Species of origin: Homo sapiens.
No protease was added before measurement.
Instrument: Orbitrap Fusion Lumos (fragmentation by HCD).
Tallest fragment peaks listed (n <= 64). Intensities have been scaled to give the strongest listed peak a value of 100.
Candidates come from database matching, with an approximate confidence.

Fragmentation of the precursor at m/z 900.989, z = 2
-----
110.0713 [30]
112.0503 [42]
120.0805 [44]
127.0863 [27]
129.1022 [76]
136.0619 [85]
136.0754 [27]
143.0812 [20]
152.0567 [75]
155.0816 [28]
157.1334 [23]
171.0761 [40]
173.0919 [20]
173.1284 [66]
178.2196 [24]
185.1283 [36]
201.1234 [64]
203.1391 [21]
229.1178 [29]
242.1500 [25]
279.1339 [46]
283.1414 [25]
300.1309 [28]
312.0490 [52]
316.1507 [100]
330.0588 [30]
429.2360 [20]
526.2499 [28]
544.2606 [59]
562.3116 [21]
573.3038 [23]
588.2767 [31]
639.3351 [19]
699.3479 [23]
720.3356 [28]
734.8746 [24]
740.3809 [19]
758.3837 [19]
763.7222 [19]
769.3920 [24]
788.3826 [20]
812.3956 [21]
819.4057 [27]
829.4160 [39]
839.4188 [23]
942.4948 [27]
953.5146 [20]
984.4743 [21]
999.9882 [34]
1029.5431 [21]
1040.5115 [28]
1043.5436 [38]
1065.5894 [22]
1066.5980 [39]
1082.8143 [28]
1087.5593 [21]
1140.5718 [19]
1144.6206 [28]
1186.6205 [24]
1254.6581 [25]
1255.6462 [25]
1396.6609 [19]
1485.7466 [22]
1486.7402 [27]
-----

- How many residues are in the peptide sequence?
  18 amino acid residues.

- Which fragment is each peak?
  y2 203.1391; y12 1144.6206; b2 201.1234; b3 316.1507; b4 429.2360; b5 544.2606; b10 1087.5593; b11 1186.6205; b15 1485.7466; y2-H2O 185.1283; b5-H2O 526.2499; b6-H2O 639.3351; b14-NH3^2 699.3479; b15-NH3^2 734.8746; a2 173.1284; internal-GAI 242.1500; internal-NGGA 300.1309; b15 M+1 1486.7402

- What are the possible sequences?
  SLDLDISKTNVNGGAIAL (confidence 0.99)